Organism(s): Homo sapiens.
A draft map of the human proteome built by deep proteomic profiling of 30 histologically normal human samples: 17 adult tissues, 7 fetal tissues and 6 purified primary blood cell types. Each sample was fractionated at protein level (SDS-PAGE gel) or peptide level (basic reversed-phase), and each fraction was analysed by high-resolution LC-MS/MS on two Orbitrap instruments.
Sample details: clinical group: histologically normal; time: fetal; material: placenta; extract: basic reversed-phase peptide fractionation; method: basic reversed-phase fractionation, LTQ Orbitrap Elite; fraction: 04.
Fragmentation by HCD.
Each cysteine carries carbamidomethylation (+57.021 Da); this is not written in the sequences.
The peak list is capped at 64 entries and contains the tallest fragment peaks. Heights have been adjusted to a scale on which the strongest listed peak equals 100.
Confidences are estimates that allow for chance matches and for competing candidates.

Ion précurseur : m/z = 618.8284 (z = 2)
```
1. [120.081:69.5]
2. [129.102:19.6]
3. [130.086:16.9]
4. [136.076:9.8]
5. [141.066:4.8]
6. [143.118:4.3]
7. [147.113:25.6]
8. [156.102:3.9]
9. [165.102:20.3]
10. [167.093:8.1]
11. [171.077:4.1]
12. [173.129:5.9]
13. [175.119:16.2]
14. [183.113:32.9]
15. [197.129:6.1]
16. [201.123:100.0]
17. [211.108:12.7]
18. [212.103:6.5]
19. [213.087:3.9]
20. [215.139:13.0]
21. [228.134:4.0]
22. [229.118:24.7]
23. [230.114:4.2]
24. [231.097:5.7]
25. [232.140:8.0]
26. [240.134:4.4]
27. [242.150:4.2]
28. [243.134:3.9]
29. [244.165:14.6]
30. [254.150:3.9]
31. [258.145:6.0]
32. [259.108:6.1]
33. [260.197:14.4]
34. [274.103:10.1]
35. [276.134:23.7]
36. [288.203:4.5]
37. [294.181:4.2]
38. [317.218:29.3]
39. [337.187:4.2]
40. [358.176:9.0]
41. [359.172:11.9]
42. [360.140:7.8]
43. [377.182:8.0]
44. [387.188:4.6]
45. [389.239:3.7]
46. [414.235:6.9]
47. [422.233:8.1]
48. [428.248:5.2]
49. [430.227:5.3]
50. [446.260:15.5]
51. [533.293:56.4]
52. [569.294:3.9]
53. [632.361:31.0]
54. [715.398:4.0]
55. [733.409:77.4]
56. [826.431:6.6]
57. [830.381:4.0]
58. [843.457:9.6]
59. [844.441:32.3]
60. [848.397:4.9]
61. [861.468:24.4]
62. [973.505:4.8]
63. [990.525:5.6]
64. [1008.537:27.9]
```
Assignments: y1 +K = 147.113 | y2 +L = 260.197 | y3 +G = 317.218 | y4 +E = 446.260 | y5 +S = 533.293 | y6 +V = 632.361 | y7 +T = 733.409 | y8 +Q = 861.468 | y9 +F = 1008.537 | b2 +EV = 229.118 | y1-H2O = 129.102 | y1-NH3 = 130.086 | y4-H2O = 428.248 | y5-H2O++ = 258.145 | y7-H2O = 715.398 | y8-H2O = 843.457 | y8-NH3 = 844.441 | y8-H2O++ = 422.233 | y9-H2O = 990.525 | b2-H2O = 211.108 | b3-H2O = 358.176 | a2 = 201.123 | internal-QT-H2O = 212.103 | internal-QT = 230.114 | internal-SEG = 274.103 | internal-FQ = 276.134 | internal-FQT-H2O = 359.172 | internal-FQT = 377.182 | internal-SEGL = 387.188 | imm(F) = 120.081
Candidate sequences: {"EVFQTVSEGLK": 0.99}
Mods: none; Monoisotopic mass: 1235.6398 Da; Precursor error: +2.0 ppm; Share of listed intensity explained: 74%; Bonds covered: 9 of 10; Species: Homo sapiens; Stretches of unproven order: E1-V2